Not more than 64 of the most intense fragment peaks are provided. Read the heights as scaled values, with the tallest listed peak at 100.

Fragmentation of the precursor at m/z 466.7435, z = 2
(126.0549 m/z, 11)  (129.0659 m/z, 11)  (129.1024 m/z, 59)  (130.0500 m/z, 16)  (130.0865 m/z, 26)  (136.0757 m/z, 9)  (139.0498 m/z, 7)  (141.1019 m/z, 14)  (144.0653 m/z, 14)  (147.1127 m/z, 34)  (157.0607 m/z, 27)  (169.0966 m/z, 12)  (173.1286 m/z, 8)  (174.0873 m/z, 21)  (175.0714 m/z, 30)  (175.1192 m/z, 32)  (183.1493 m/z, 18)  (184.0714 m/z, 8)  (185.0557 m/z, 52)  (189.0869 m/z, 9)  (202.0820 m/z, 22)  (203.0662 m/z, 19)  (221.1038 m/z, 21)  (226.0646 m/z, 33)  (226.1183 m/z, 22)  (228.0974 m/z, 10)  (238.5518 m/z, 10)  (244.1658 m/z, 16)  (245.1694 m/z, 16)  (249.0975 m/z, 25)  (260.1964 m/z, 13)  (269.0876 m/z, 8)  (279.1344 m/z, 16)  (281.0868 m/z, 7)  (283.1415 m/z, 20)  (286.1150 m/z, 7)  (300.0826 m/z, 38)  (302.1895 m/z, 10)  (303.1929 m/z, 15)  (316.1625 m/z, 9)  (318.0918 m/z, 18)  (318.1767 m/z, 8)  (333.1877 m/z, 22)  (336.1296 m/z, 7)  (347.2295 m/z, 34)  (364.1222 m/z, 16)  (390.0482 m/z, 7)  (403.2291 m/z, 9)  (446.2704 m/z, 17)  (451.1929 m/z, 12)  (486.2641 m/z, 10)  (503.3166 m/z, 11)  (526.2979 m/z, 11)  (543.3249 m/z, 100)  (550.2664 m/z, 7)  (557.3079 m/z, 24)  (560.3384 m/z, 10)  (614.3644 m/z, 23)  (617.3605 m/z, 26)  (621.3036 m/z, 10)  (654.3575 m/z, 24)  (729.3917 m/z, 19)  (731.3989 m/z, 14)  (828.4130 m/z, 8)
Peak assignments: 129.1024 = y1-H2O, 130.0865 = y1-NH3, 147.1127 = y1, 174.0873 = a2, 184.0714 = b2-H2O, 185.0557 = b2-NH3, 202.0820 = b2, 260.1964 = y2, 286.1150 = internal NGGG, 347.2295 = y3, 503.3166 = y5, 560.3384 = y6, 617.3605 = y7, 731.3989 = y8
Match: NSNGGGVSIK
Assignment confidence: high, 99%
Not ruled out: -
Chemical formula: C37H65N13O15
Monoisotopic mass: 931.4723 Da
Explained intensity: 28%
Bond coverage: 7 of 9
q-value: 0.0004
Termini: one end was not made by the enzyme
Residues whose order the peaks leave open: N1-S2, G6-V7

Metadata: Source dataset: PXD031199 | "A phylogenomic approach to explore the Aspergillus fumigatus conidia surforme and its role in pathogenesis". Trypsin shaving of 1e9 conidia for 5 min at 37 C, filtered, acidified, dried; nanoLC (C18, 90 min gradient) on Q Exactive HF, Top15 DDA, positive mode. Recorded for this sample: material: conidial surface peptides (trypsin shaving); medium: potato dextrose agar. Proteolytic enzyme: trypsin. Spectra were acquired on Q Exactive HF.